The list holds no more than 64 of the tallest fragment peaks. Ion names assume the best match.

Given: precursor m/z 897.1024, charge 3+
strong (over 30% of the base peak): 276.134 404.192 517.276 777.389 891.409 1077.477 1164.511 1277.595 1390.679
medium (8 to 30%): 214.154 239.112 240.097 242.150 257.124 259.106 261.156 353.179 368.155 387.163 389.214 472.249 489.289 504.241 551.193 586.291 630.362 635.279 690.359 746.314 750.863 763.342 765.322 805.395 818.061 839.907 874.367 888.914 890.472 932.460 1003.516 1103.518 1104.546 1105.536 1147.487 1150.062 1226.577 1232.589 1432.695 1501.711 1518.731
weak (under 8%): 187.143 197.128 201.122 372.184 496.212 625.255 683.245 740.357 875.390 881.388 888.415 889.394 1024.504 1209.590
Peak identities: 891.41 = precursor-NH3+++ | 257.12 = b2+ | 1104.55 = y10+ | 240.10 = b2-NH3+ | 932.46 = y8+ | 1232.59 = y11+ | 368.16 = b3-NH3+ | 239.11 = b2-H2O+ | 586.29 = y5+ | 472.25 = y4+ | 1432.70 = y13+ | 625.26 = b5-NH3+ | 881.39 = b7-H2O+ | 1024.50 = y19++ | 496.21 = b4-NH3+
ID: QQQQEAWLSSASLQTAFQANHSTK (confidence 0.90)
Modifications: none
Elemental formula: C115H177N35O40
Calculated mass: 2688.2892 Da
Share of listed intensity explained: 16%
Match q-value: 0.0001
Protein's organism: Homo sapiens
Neutral mass: 2688.285 Da
Order taken from the database: Q3-E5, A6-A11, S12-L13, T15-A16, F17-A19, H21-K24

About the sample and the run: Species listed for the study: Homo sapiens and Mus musculus. The enzyme used for digestion was trypsin. Spectra from Q Exactive.